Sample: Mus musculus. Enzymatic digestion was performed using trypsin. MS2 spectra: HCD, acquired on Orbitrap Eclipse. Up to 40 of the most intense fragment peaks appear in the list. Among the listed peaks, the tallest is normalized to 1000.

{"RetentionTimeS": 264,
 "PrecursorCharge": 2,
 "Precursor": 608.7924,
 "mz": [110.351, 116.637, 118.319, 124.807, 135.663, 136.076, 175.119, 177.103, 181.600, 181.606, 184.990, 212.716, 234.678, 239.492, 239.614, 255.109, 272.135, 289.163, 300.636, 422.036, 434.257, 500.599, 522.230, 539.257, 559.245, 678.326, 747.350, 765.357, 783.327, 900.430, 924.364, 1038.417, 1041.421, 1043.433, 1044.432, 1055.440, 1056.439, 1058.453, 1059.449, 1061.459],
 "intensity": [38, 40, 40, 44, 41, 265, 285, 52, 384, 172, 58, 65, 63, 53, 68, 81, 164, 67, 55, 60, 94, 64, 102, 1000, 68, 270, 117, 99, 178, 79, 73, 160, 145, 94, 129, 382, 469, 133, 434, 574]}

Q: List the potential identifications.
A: [TMTpro]-EEDSYNR
Conf.: confident

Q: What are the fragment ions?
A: [(175.12, "y1"), (289.16, "y2"), (539.26, "y4"), (783.33, "y6"), (434.26, "b1"), (678.33, "b3"), (765.36, "b4"), (272.14, "y2-NH3"), (522.23, "y4-NH3"), (747.35, "b4-H2O"), (136.08, "Imm-Y")]